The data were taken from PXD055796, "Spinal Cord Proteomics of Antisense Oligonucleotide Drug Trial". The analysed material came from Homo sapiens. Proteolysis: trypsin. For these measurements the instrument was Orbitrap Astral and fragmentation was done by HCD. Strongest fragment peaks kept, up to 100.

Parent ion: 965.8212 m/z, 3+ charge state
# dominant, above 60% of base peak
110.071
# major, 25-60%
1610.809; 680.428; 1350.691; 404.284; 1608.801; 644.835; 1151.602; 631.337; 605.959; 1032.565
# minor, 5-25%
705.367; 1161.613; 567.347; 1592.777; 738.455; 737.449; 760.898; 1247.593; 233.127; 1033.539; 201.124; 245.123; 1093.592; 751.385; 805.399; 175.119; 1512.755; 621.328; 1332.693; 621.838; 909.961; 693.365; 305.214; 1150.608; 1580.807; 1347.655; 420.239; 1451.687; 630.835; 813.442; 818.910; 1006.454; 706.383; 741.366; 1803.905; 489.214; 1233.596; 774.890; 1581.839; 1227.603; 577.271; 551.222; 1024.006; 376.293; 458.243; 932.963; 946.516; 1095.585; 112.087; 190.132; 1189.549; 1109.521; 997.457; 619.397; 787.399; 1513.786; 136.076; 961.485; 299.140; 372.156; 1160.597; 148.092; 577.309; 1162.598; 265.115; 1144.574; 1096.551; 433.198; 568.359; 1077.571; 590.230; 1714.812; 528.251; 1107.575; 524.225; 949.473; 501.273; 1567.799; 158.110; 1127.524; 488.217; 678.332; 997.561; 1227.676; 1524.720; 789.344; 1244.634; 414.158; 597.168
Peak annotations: {"110.071": "immonium H", "112.087": "immonium R-NH3", "136.076": "immonium Y", "175.119": "y1", "245.123": "y2-NH3", "305.214": "intact tag", "376.293": "a1", "404.284": "b1", "501.273": "y5-H2O", "551.222": "PGSDGH internal", "567.347": "b2", "631.337": "y12++", "680.428": "b3", "737.449": "b4", "1024.006": "b17-NH3++", "1093.592": "b8", "1096.551": "b18++", "1150.608": "b9", "1160.597": "y11", "1244.634": "y12-NH3", "1608.801": "y15"}
ID: (tmtpro)-VYLGPGSDGHPYSTQSIQQGSAVSR
Conf.: 90%
Chemical formula: C119[13C]7H196N34[15N]2O42
Precursor error: -2.3 ppm
Intensity explained: 31%
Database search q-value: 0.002
From protein: Plexin-B1 (PLXNB1, O43157)
Position in protein: 431-455
Taxon: Homo sapiens